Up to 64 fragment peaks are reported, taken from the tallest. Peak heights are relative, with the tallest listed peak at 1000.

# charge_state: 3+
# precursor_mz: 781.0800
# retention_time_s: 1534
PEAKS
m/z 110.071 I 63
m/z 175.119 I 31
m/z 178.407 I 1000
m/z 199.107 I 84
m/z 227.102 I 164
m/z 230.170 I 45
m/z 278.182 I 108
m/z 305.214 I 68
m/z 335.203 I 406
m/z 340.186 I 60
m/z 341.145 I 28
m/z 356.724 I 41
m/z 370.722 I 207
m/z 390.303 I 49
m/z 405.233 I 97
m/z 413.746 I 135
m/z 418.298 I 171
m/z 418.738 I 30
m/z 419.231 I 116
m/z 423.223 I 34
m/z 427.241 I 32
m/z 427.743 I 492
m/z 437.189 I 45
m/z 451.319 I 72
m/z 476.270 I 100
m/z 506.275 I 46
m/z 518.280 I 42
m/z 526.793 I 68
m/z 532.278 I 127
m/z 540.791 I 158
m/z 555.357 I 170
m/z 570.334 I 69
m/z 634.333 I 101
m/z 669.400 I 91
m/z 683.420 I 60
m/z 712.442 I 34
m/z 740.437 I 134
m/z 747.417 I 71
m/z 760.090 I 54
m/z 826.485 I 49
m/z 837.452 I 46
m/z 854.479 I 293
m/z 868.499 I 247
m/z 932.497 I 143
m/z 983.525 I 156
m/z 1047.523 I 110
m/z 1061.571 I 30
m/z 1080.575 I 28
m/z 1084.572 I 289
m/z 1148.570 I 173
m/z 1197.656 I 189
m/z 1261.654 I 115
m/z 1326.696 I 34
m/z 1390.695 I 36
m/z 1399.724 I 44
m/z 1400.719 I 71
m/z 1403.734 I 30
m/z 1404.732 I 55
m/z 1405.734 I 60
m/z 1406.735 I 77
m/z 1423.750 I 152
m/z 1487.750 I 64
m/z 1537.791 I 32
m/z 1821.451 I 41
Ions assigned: imm. H = 110.071; y1 = 175.119; int PE-CO = 199.107; int PE = 227.102; b2²⁺ = 278.182; intact tag = 305.214; b3²⁺ = 335.203; int PEL = 340.186; int NPE = 341.145; b4²⁺ = 370.722; a1 = 390.303; b1 = 418.298; b5-H2O²⁺ = 418.738; b5-NH3²⁺ = 419.231; b5²⁺ = 427.743; int HNAN = 437.189; b6²⁺ = 476.270; y4 = 506.275; b7-NH3²⁺ = 532.278; b7²⁺ = 540.791; b2 = 555.357; y5-CH4SO = 570.334; y5 = 634.333; b3 = 669.400; y6-CH4SO = 683.420; a4 = 712.442; b4 = 740.437; y6 = 747.417; a5 = 826.485; b5-NH3 = 837.452; b5 = 854.479; y8-CH4SO = 868.499; y8 = 932.497; y9-CH4SO = 983.525; y9 = 1047.523; b7 = 1080.575; y10-CH4SO = 1084.572; y10 = 1148.570; y11-CH4SO = 1197.656; y11 = 1261.654; y12-CH4SO = 1326.696; y12 = 1390.695; y13-CH4SO = 1423.750; y13 = 1487.750; y14-CH4SO = 1537.791
Candidate: [TMTpro]-IHNANPELTDGQIQAM[Oxidation]LR - confident, 99%
Modifications: a TMTpro tag on the N-terminus and oxidation on M16; Elemental formula: C93[13C]7H166N28[15N]2O32S; Calculated monoisotopic mass: 2340.2181 Da; Explained intensity: 73%; Bond coverage: 14 of 17; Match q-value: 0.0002; Neutral mass: 2340.218 Da; Order not fixed by the main ion series: G11-Q12, A15-L17

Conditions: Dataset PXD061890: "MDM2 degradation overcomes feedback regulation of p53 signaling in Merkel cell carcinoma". Source species: Homo sapiens. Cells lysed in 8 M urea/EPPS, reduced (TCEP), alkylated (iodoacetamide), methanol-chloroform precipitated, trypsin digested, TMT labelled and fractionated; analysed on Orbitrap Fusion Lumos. Digestion protease: trypsin. The fragmentation method was HCD, and the measurements were made on Orbitrap Fusion Lumos.